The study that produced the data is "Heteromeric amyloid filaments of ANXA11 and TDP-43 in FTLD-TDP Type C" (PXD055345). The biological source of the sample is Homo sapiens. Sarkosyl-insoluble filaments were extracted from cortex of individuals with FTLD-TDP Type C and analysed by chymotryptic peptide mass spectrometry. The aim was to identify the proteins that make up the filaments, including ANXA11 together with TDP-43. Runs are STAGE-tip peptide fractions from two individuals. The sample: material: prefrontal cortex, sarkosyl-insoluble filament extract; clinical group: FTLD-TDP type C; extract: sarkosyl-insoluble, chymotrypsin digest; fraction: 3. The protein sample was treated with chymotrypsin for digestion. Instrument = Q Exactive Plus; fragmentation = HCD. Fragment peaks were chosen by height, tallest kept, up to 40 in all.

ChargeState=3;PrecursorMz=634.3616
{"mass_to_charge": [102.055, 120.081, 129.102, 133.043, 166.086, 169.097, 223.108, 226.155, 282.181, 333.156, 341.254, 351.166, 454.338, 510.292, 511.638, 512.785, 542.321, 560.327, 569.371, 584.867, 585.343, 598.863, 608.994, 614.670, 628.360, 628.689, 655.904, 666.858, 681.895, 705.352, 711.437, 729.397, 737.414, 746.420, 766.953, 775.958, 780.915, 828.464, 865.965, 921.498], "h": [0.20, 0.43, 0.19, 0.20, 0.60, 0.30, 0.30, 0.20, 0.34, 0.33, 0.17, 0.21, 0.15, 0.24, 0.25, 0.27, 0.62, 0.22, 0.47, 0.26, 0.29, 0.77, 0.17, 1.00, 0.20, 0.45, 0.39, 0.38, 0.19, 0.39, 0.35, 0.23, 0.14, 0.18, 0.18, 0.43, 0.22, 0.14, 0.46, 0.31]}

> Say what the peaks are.
102.055 (Imm-E), 120.081 (Imm-F), 133.043 (Imm-C(cam)), 166.086 (y1), 223.108 (y2), 226.155 (internal PK), 333.156 (y3-H2O), 341.254 (b3), 351.166 (y3), 454.338 (b4), 542.321 (b9++), 569.371 (b5), 598.863 (b10++), 628.360 (precursor-H2O+++), 628.689 (precursor-NH3+++), 666.858 (y11++), 705.352 (y6), 711.437 (b12++), 729.397 (b6), 766.953 (b13-H2O++), 775.958 (b13++), 780.915 (y13++), 828.464 (b7), 865.965 (y15++)

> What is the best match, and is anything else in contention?
K[Trimethyl]GIIDC[Carbamidomethyl]VVRIPKEQGF (highly likely)